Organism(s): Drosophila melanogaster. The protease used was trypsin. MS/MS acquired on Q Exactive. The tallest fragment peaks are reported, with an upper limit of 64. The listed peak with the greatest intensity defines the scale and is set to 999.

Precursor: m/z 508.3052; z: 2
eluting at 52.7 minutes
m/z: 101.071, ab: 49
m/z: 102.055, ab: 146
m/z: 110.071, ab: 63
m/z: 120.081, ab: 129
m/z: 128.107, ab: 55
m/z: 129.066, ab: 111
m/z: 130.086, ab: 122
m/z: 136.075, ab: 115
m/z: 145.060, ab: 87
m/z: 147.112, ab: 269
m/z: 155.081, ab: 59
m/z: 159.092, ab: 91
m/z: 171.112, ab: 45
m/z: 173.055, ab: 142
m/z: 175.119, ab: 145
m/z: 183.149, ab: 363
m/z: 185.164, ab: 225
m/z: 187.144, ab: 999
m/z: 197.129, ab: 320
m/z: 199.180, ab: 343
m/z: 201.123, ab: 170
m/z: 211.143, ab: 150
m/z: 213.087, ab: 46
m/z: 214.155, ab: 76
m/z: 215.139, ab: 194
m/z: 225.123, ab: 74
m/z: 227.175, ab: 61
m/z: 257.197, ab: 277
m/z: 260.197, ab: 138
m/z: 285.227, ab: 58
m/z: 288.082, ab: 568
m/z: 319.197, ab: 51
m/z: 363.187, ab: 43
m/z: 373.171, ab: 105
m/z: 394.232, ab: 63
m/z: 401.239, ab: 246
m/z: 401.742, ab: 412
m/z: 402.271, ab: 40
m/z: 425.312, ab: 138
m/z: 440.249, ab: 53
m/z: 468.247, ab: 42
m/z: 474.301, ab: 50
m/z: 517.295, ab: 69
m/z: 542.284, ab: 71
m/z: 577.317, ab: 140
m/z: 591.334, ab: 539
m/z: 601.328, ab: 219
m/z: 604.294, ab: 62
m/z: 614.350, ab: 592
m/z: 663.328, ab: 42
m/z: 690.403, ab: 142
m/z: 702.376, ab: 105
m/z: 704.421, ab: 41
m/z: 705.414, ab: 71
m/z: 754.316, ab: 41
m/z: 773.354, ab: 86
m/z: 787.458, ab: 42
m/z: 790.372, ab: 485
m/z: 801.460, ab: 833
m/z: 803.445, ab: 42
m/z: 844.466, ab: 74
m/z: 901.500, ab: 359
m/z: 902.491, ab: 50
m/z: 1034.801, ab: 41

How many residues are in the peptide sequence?
The peptide is 9 residues long.

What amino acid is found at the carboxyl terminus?
It is lysine (K).

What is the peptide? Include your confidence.
1. TIPITTELK | high

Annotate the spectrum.
immonium E at 102.055 | y1-NH3 at 130.086 | y1 at 147.112 | a2 at 187.144 | b2-H2O at 197.129 | b2 at 215.139 | y2 at 260.197 | y7^2 at 401.239 | PITTE internal at 542.284 | y5 at 591.334 | y6 at 704.421
Probably mixed in: LGGPLTLSEK/2 at m/z 507.80, with b2 at 171.112 | y3 at 363.187 | y5 at 577.317 | y6 at 690.403 | y7 at 787.458 | y9 at 901.500